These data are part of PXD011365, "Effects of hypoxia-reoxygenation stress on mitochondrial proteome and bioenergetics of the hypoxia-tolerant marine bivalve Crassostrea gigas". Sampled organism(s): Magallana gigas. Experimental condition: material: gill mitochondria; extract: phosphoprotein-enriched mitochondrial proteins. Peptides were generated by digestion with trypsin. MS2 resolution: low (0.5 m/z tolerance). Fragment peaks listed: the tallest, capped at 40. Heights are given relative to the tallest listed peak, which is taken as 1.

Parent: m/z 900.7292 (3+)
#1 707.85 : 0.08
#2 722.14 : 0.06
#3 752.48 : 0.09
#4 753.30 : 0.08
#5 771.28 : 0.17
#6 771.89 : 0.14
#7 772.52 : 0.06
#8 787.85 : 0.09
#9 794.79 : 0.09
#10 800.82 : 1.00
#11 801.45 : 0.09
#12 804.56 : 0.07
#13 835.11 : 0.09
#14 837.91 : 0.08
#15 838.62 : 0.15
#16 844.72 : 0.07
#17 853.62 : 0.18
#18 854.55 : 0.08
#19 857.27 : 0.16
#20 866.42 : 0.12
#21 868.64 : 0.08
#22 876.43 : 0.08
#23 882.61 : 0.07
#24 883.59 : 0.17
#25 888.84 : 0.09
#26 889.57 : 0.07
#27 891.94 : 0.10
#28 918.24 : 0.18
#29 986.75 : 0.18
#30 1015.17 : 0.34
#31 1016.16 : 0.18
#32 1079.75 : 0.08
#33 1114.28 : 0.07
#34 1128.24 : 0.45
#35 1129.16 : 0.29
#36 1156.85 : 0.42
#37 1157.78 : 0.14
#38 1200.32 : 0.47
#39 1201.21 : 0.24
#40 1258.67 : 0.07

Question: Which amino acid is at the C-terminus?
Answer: Arginine [R].

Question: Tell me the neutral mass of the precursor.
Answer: 2699.166 Da = 3 × (m/z − 1.00728).

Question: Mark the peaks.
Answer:
707.85,y12++
722.14,b13++
752.48,y19+++
787.85,y13++
800.82,y21+++
804.56,y7
835.11,b15++
853.62,y14++
857.27,y23+++
866.42,b9
918.24,y15++
986.75,y16++
1015.17,y17++
1079.75,y18++
1128.24,y19++
1156.85,y20++
1200.32,y21++
1258.67,y11

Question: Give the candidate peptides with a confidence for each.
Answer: MGISGPEGHEMC(+57.02)RPEEVEAEATQR [99%]